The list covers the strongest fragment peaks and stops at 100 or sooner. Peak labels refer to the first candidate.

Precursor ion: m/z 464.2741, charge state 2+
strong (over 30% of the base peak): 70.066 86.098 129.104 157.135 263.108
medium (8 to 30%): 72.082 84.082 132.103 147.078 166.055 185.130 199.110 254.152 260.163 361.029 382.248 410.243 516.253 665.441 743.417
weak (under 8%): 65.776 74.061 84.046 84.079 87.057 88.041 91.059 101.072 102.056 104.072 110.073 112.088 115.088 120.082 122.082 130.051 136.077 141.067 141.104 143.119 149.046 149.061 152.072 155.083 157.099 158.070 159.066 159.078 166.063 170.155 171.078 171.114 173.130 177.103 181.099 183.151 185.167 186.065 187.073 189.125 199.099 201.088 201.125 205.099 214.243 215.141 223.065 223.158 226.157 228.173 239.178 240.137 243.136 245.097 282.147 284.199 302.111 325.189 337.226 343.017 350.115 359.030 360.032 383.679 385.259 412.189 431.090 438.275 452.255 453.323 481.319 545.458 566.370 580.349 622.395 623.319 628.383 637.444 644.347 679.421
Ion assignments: y1 +M[+15.9949] at 166.055; y2 +P at 263.108; y5 +PGV at 516.253; y6 +K at 644.347; y7 +V at 743.417; b2 +AI at 185.130; b3 +V at 284.199; b6 +KPG at 566.370; b7 +V at 665.441; y1-CH4SO at 102.056; y2-CH4SO at 199.110; y2-H2O at 245.097; y5-CH4SO at 452.255; y6-CH4SO at 580.349; y7-CH4SO at 679.421; a2 at 157.135; a7 at 637.444; int(GV-CO) at 129.104; int(PG) at 155.083; int(GV) at 157.099; int(KP) at 226.157; int(VK) at 228.173; int(PGV) at 254.152; int(VKPG) at 382.248; P immonium at 70.066; V immonium at 72.082; K-NH3 immonium at 84.082; L/I immonium at 86.098
Likeliest peptide: AIVKPGVPM[+15.9949] [99%]
Mods: oxidation on M9; Elemental formula: C42H74N10O11S; Precursor error: +8.3 ppm; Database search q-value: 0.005; Organism: Homo sapiens; Order not fixed by the main ion series: A1-I2, P5-G6

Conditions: Organism: Homo sapiens. Sample details: strain: HAP1; material: cultured cells; extract: HLA class I immunopeptides (W6/32 immunoprecipitation). Protease digestion: not performed. Peptides were fragmented with HCD and the spectra were recorded on Q Exactive HF.